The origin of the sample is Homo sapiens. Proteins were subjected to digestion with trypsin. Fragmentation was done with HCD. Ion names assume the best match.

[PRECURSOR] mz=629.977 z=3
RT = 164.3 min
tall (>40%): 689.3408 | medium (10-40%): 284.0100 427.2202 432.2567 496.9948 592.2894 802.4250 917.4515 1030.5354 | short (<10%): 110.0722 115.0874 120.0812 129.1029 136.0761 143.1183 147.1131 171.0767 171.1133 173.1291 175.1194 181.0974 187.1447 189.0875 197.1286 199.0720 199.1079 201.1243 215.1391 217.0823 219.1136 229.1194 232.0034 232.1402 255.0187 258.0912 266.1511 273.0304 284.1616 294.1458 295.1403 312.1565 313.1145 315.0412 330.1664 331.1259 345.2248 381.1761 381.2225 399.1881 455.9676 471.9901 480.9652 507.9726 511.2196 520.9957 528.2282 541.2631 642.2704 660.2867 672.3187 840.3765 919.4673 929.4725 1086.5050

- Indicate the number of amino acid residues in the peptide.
  17 residues.

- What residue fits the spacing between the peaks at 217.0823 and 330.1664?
  Observed 113.0841, residue mass 113.0841, matched to leucine or isoleucine (L/I).

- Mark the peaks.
  int IG-CO at 143.1183; int IG at 171.1133; int SI-CO at 173.1291; y1 at 175.1194; int PT-H2O at 181.0974; int TL-CO at 187.1447; a2 at 189.0875; int TL-H2O at 197.1286; b2-H2O at 199.0720; int PT at 199.1079; int SI at 201.1243; int TL at 215.1391; b2 at 217.0823; int LD at 229.1194; y2 at 232.1402; int PC(cam) at 258.0912; b3-H2O at 312.1565; int SEN-H2O at 313.1145; b3 at 330.1664; int SEN at 331.1259; y3 at 345.2248; b4-H2O at 399.1881; int PTLD at 427.2202; y4 at 432.2567; b5-H2O at 528.2282; y5 at 592.2894; b6-H2O at 642.2704; b6 at 660.2867; y6-NH3 at 672.3187; y6 at 689.3408; y7 at 802.4250; b8-H2O at 840.3765; y8 at 917.4515; y9 at 1030.5354; b10 at 1086.5050

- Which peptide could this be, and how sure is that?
  ESISENPTLDLPC(cam)SIGR
Est. probability: 99%
Runners-up: none close